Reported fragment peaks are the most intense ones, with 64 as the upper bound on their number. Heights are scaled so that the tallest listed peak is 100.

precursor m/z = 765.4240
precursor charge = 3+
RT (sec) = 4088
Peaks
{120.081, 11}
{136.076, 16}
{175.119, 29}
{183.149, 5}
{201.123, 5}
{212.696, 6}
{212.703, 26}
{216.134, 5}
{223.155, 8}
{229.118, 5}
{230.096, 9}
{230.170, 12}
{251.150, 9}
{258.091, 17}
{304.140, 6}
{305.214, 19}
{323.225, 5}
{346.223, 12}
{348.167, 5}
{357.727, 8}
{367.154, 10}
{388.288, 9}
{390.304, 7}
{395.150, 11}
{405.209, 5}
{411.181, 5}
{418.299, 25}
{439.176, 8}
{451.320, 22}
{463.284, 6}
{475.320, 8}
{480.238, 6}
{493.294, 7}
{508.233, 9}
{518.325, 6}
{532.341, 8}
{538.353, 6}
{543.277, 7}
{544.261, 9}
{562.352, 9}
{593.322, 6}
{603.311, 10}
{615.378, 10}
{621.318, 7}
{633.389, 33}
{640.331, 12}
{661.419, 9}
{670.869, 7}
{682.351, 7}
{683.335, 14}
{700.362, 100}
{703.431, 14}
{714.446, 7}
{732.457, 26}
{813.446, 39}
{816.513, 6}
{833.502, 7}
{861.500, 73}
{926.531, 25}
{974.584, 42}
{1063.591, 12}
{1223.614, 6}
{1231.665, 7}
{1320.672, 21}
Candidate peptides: {"[TMTpro]-LGGTVELPC[Carbamidomethyl]HLLPPTTER": 0.99}
Intensity explained: 69% | Cleavages seen: 15 of 17 | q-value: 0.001 | Source protein: Nectin cell adhesion molecule 2 (Nectin2, Q5FVC5) | Species: Rattus norvegicus | Neutral mass: 2293.250 Da | Order taken from the database: P14-T15, T16-E17
Fragment ions: y1 175.119, internal-TV 201.123, internal-HL-CO 223.155, internal-VE 229.118, internal-PC[Carbamidomethyl]-CO 230.096, internal-HL 251.150, internal-PC[Carbamidomethyl] 258.091, intact tag 305.214, a1 390.304, internal-PC[Carbamidomethyl]H 395.150, y3 405.209, internal-C[Carbamidomethyl]HL 411.181, b1 418.299, b2 475.320, internal-LPC[Carbamidomethyl]H 508.233, b3 532.341, y5 603.311, b4-H2O 615.378, internal-PC[Carbamidomethyl]HLL 621.318, b4 633.389, y6-H2O 682.351, y6-NH3 683.335, y6 700.362, b5-H2O 714.446, b5 732.457, y7 813.446, a6 833.502, b6 861.500, y8 926.531, b7 974.584, y9 1063.591, y10 1223.614, b9 1231.665, y11 1320.672

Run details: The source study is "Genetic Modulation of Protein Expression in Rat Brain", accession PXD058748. organism=Rattus norvegicus. Recorded for this sample: material: whole brain. Proteolysis was carried out with trypsin. The peptide ions were fragmented by HCD; the mass spectrometer was Orbitrap Fusion.